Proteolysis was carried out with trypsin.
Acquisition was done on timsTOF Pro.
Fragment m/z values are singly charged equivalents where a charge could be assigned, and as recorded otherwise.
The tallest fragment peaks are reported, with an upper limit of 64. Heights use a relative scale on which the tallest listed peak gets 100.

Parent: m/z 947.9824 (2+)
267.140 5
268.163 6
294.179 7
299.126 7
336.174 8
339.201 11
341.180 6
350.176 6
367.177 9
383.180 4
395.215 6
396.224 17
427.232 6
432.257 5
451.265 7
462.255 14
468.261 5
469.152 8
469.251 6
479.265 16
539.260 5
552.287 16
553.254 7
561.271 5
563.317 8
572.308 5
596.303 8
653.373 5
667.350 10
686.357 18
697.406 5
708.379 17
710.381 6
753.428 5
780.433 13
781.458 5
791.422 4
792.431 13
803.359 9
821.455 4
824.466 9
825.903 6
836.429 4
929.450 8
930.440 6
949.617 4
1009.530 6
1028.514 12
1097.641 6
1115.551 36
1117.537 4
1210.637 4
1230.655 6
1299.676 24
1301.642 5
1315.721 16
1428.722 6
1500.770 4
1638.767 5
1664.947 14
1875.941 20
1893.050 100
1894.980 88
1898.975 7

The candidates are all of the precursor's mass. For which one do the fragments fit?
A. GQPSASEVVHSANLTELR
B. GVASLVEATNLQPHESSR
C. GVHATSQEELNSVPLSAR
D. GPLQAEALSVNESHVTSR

Candidate D: GPLQAEALSVNESHVTSR.

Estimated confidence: 0.99
Annotation: b3 at 268.16, b4 at 396.22, b6 at 596.30, b7 at 667.35, y6 at 686.36, b8 at 780.43, y8 at 929.45, y9 at 1028.51, y10 at 1115.55, y11-H2O at 1210.64, y12 at 1299.68, y13 at 1428.72, p at 1894.98